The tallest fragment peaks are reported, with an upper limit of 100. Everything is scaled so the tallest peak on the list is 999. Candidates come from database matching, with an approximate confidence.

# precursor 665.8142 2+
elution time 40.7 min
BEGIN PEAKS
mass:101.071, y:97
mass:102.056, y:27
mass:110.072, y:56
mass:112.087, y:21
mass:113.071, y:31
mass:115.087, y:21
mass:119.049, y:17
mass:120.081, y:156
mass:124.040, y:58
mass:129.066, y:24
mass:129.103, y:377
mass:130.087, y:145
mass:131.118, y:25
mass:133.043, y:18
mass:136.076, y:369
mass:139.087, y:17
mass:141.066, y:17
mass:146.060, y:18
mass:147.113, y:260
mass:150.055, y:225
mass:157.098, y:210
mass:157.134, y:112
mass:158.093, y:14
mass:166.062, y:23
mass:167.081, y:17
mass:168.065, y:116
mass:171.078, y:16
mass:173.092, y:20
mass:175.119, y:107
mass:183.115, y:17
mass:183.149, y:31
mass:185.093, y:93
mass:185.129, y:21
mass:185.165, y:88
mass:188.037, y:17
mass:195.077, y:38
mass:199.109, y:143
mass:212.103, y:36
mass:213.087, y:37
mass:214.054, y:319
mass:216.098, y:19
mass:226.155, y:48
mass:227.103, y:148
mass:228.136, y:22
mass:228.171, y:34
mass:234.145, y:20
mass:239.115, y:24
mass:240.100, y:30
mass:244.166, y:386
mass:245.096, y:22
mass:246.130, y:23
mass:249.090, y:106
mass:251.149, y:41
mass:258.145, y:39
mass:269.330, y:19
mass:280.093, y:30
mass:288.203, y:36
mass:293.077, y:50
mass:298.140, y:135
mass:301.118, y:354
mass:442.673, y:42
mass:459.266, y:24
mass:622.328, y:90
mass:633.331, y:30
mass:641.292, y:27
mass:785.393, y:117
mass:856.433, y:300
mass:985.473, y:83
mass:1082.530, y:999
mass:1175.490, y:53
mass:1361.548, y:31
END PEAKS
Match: TM[+15.9949]PEAYYNLGR (very high)
PTMs: oxidation on M2
Chemical formula: C58H87N15O19S
Theoretical neutral mass: 1329.6023 Da
Share of listed intensity explained: 36%
Bonds covered: 7 of 10
Neutral mass: 1329.614 Da
Order not shown by the fragments: T1-M2, N8-G10
Annotated peaks:
- Imm-E, 102.056
- Imm-R-NH3, 112.087
- Imm-Y, 136.076
- y1-NH3, 158.093
- y1, 175.119
- b2-CH4SO, 185.093
- b2, 249.090
- internal PEA, 298.140
- y4, 459.266
- y5, 622.328
- y6, 785.393
- y7, 856.433
- y8, 985.473
- y9, 1082.530

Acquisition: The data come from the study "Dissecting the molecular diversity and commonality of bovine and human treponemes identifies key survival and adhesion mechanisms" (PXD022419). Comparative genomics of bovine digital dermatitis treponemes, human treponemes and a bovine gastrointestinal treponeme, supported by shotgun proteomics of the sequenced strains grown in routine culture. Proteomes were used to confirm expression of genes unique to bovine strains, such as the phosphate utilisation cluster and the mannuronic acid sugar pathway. Sample conditions: organism: Treponema sp. T19; material: cell pellet. The peptides result from digestion with trypsin. Instrument: Q Exactive.